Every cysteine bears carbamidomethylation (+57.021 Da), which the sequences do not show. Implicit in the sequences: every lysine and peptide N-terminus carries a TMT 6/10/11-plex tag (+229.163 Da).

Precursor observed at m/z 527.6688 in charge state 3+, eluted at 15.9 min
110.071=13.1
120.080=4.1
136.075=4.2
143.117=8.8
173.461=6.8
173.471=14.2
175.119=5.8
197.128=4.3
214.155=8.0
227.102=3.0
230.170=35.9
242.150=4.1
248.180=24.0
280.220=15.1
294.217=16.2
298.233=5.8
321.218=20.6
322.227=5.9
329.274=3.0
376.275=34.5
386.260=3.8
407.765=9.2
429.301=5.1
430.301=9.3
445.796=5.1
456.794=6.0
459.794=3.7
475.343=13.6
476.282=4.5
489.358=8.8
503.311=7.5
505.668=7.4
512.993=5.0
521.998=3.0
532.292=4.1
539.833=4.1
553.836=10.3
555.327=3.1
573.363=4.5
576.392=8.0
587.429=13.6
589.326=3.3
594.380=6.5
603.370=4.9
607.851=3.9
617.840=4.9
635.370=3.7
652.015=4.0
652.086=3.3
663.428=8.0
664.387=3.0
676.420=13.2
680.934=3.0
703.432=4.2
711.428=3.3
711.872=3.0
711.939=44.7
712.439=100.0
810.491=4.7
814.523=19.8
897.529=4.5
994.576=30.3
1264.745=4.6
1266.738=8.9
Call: KPSFSTVK (near certain)
Modified residues: only the fixed ones
Precursor error: -3.8 ppm
Intensity explained: 31%
Cleavages seen: 7 of 7
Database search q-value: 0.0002
Precursor neutral mass: 1579.985 Da
Order not shown by the fragments: none
Assigned peaks:
m/z 120.080: Imm-F
m/z 230.170: cleaved tag
m/z 294.217: b1(2+)
m/z 376.275: y1
m/z 386.260: b3(2+)
m/z 459.794: b4(2+)
m/z 475.343: y2
m/z 503.311: b5(2+)
m/z 521.998: prec-NH3(3+)
m/z 553.836: b6(2+)
m/z 576.392: y3
m/z 587.429: b1
m/z 603.370: b7(2+)
m/z 663.428: y4
m/z 810.491: y5
m/z 897.529: y6
m/z 994.576: y7

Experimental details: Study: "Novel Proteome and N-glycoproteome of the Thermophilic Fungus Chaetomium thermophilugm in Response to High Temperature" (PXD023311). Biological source: Thermochaetoides thermophila. Sample conditions: strain: CGMCC 3.17990; material: mycelium; medium: CCM medium; time: 3 days growth; temperature: 30, 50 and 55 °C mixed in one TMT set; fraction: 15. Protein digestion was performed with trypsin. Recorded with HCD fragmentation (instrument: Q Exactive Plus).